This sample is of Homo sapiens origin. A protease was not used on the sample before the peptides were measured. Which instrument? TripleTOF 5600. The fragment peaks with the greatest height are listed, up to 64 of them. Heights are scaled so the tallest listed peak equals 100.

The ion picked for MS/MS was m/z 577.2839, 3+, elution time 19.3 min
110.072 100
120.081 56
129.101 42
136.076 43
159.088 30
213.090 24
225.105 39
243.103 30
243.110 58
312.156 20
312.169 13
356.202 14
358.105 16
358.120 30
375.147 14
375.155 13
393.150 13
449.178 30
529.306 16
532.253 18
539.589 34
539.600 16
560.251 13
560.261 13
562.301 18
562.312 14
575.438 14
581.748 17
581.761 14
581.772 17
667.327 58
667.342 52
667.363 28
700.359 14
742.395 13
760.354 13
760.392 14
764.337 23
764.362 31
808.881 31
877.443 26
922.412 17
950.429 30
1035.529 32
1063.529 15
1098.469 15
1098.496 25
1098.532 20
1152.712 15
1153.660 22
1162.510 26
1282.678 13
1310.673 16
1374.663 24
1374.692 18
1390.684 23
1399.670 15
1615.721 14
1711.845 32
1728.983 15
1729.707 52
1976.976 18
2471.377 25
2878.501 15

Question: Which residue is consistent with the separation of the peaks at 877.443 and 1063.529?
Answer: The residue matching the gap of 186.086 is tryptophan (W), residue mass 186.079.

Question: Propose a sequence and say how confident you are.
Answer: LPEM[Oxidation]RAYWPDVIHS
Est. probability: 0.99

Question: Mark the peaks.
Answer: 110.072 (imm(H)), 136.076 (imm(Y)), 225.105 (y2-H2O), 243.110 (y2), 312.156 (PDV internal), 356.202 (y3), 532.253 (b8++), 539.589 (y13+++), 562.301 (PDVIH internal), 667.342 (y6), 760.354 (y12++), 764.337 (PEM[Oxidation]RAY internal), 808.881 (y13++), 877.443 (b7), 1035.529 (a8), 1063.529 (b8), 1310.673 (b11-CH4SO), 1374.663 (b11), 1390.684 (y11)